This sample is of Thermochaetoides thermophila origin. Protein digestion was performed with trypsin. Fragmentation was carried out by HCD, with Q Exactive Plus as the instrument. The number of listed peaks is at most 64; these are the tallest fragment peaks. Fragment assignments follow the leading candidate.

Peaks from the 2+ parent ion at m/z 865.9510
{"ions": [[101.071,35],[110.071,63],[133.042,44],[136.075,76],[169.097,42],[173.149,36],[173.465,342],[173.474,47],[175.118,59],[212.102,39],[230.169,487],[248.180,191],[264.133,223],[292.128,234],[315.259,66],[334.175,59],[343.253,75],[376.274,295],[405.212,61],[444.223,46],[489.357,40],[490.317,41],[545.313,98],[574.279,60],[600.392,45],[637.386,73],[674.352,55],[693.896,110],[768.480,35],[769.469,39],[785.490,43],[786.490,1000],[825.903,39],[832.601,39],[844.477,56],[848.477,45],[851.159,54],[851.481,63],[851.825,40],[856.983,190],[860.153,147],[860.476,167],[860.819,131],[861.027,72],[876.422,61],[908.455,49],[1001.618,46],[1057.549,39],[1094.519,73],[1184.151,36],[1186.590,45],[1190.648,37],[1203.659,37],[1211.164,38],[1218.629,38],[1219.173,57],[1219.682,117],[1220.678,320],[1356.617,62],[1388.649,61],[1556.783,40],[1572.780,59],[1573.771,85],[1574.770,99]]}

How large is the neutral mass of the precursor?
Neutral mass = 2 × (m/z − 1.00728) = 1729.887 Da.

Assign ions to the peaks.
136.075,Imm-Y
230.169,whole tag
315.259,a1
343.253,b1
376.274,y1
490.317,y2
545.313,b3
637.386,y3
674.352,b4
908.455,b6
1057.549,y7
1094.519,b8
1186.590,y8
1388.649,y10

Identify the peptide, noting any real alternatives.
  (tmt)-ISDEYAADFNK(tmt)	99%

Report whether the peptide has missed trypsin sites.
The peptide contains none.

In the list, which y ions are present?
y1, y2, y3, y7, y8 and y10.

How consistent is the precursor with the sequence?
Against the calculated m/z of 865.9537, the error is -3.1 ppm.

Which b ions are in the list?
b1, b3, b4, b6 and b8.